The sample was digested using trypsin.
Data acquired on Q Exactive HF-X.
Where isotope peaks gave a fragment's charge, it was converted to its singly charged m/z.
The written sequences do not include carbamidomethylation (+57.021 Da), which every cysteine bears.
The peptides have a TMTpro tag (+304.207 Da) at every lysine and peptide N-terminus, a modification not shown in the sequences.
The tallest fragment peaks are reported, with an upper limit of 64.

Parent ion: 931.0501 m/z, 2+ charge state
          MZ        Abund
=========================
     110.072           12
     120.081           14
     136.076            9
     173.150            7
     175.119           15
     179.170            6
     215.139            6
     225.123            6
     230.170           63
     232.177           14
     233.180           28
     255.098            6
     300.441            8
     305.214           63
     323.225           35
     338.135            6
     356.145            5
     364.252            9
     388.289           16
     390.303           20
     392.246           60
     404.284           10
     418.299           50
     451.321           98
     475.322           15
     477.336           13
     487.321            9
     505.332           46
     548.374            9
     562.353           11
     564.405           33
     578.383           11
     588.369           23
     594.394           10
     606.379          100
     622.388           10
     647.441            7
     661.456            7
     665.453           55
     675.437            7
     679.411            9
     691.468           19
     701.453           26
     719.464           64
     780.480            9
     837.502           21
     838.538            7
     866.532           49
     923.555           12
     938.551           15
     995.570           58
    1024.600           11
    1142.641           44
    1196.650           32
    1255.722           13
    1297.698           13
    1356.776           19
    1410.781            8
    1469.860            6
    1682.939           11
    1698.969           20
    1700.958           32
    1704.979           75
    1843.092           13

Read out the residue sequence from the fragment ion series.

The 2+ precursor at m/z 931.0501 corresponds to a neutral mass of 1860.086 Da.

y series, read from the C-terminus, beginning at water plus a proton (19.018):
y1 451.321: +432.303 = K(+304.21)
y2 564.405: +113.084 = L/I
y3 665.453: +101.048 = T
y4 780.480: +115.027 = D
y5 837.502: +57.022 = G
y6 938.551: +101.049 = T
y7 995.570: +57.019 = G
y8 1142.641: +147.071 = F
y9 1255.722: +113.081 = L/I
y10 1356.776: +101.054 = T
y11 1469.860: +113.084 = L/I
From the end of the y ladder to the whole peptide (MH+): 391.23 = S with the terminal +304.21

From a start of one proton (1.007), the b ions read from the N-terminal end:
b1 392.246: +391.239 = S with the terminal +304.21
b2 505.332: +113.086 = L/I
b3 606.379: +101.047 = T
b4 719.464: +113.085 = L/I
b5 866.532: +147.068 = F
b6 923.555: +57.023 = G
b7 1024.600: +101.045 = T
b9 1196.650: +172.050 = a gap, perhaps D + G
b10 1297.698: +101.048 = T
b11 1410.781: +113.083 = L/I
The last b ion falls 432.30 short of MH+ minus water, which corresponds to K(+304.21)

The match is the peptide SLTIFGTGDTLK. Its calculated mass is 1860.085 Da. The steps do not tell L from I, so the letters chosen there are not shown by the ladders.

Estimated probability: 99%
Annotation: 451.321 y1; 564.405 y2; 665.453 y3; 780.480 y4; 837.502 y5; 938.551 y6; 995.570 y7; 1142.641 y8; 1255.722 y9; 1356.776 y10; 1469.860 y11; 392.246 b1; 505.332 b2; 606.379 b3; 719.464 b4; 866.532 b5; 923.555 b6; 1024.600 b7; 1196.650 b9; 1297.698 b10; 1410.781 b11; 647.441 y3-H2O; 487.321 b2-H2O; 588.369 b3-H2O; 701.453 b4-H2O; 364.252 a1; 477.336 a2; 578.383 a3; 691.468 a4; 838.538 a5; 215.139 LT internal; 120.081 imm F; 305.214 tag ion